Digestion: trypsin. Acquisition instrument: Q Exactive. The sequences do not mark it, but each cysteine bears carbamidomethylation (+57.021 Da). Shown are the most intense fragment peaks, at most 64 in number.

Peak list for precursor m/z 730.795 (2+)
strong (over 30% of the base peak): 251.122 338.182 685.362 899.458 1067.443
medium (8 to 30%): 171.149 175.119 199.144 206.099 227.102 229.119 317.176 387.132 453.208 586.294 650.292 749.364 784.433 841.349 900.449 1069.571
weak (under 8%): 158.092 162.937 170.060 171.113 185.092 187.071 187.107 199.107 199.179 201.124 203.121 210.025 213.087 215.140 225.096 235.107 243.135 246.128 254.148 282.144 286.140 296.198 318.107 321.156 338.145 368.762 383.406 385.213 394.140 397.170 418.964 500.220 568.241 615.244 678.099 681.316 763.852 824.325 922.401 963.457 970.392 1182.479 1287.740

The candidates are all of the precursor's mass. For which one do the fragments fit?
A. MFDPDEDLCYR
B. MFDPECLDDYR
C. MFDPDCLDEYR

Answer B: MFDPECLDDYR.

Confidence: 99%
Identified fragments:
| m/z | ion |
|---|---|
| 158.092 | y1-NH3 |
| 175.119 | y1 |
| 185.092 | internal DP-CO |
| 199.107 | internal PE-CO |
| 201.124 | internal LD-CO |
| 213.087 | internal DP |
| 227.102 | internal PE |
| 229.119 | internal LD |
| 251.122 | a2 |
| 321.156 | y2-NH3 |
| 338.182 | y2 |
| 387.132 | internal PEC |
| 394.140 | b3 |
| 453.208 | y3 |
| 500.220 | internal PECL |
| 568.241 | y4 |
| 615.244 | internal PECLD |
| 681.316 | y5 |
| 824.325 | y6-NH3 |
| 841.349 | y6 |
| 970.392 | y7 |
| 1067.443 | y8 |
| 1182.479 | y9 |